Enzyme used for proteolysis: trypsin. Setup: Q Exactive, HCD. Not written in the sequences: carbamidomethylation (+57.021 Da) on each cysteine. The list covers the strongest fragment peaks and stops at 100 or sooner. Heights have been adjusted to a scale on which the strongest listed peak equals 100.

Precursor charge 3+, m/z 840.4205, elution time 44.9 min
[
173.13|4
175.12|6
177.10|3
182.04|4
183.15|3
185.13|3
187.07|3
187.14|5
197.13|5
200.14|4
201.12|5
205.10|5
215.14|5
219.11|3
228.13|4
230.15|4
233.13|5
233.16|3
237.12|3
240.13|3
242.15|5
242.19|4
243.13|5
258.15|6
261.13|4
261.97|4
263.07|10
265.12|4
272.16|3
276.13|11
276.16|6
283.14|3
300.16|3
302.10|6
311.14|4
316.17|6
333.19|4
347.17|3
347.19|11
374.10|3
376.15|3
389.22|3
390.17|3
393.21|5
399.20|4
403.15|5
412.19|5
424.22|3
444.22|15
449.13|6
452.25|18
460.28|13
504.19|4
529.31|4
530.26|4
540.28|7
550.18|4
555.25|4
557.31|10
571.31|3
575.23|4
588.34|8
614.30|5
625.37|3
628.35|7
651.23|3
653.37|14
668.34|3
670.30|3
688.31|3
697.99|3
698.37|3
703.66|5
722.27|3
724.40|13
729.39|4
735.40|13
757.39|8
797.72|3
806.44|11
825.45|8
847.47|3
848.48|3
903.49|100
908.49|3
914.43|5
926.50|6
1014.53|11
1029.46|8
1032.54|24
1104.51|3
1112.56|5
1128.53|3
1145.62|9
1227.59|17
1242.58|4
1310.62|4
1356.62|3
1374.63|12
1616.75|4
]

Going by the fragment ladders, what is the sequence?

The 3+ precursor at m/z 840.4205 corresponds to a neutral mass of 2518.240 Da.

y series | from C-terminus | start H2O + H+ (19.018):
y2 276.16: +257.14 = possibly E + K, or R + T
y3 347.19: +71.03 = A
y4 460.28: +113.09 = L/I
y5 588.34: +128.06 = Q
y6 735.40: +147.06 = F
y7 806.44: +71.04 = A
y8 903.49: +97.05 = P
y9 1032.54: +129.05 = E
y10 1145.62: +113.08 = L/I
Last y ion to MH+: 1373.63 = residues not identified by this step

b series (read from the N-terminus; start 1.007, a proton):
b2 230.15: +229.14 = possibly K + T
b3 393.21: +163.06 = Y
b4 540.28: +147.07 = F
b5 653.37: +113.09 = L/I
b6 724.40: +71.03 = A
b7 825.45: +101.05 = T
b8 926.50: +101.05 = T
b 1112.56: +186.06 = possibly W, or A + D, or E + G
b 1227.59: +115.03 = D
b 1374.63: +147.04 = M(+15.99)
b 1616.75: +242.12 = possibly E + L/I, or K + N, or N + Q

Partial sequence: [gap 229.14]YFLATT[gap 186.06]DM(ox)LEPAFQLA[gap 257.14]. Mass does not tell L from I, so L stands for either.

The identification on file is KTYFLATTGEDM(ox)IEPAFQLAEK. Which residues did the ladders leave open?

229.14 = KT (calculated 229.143)
186.06 = GE (calculated 186.064)
257.14 = EK (calculated 257.138)
Calculated mass 2518.230 Da; observed 2518.240 Da.

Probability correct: 0.99
Peak labels: int. LA 185.13 | int. GE 187.07 | int. IE-CO 215.14 | int. AF 219.11 | b2 230.15 | int. M(ox)I-CO 233.13 | int. TY-CO 237.12 | int. QL 242.15 | int. IE 243.13 | y2-H2O 258.15 | int. M(ox)I 261.13 | int. DM(ox) 263.07 | int. TY 265.12 | int. FQ 276.13 | y2 276.16 | int. YF-CO 283.14 | int. GED 302.10 | int. YF 311.14 | int. PAF 316.17 | int. AFQ 347.17 | y3 347.19 | int. DM(ox)I 376.15 | int. FQL 389.22 | int. M(ox)IE 390.17 | b3 393.21 | int. TGED 403.15 | int. TYF 412.19 | int. YFL 424.22 | int. PAFQ 444.22 | int. GEDM(ox) 449.13 | y8^2 452.25 | y4 460.28 | b4 540.28 | int. PAFQL 557.31 | y5-NH3 571.31 | y5 588.34 | b11^2 614.30 | a5 625.37 | int. PAFQLA 628.35 | b5 653.37 | b6 724.40 | y6 735.40 | y21^3 797.72 | y7 806.44 | b7 825.45 | y8 903.49 | b8-H2O 908.49 | b8 926.50 | y9-H2O 1014.53 | y9 1032.54 | b10 1112.56 | y10 1145.62 | b11 1227.59 | b12-CH4SO 1310.62 | b12-H2O 1356.62 | b12 1374.63 | b14 1616.75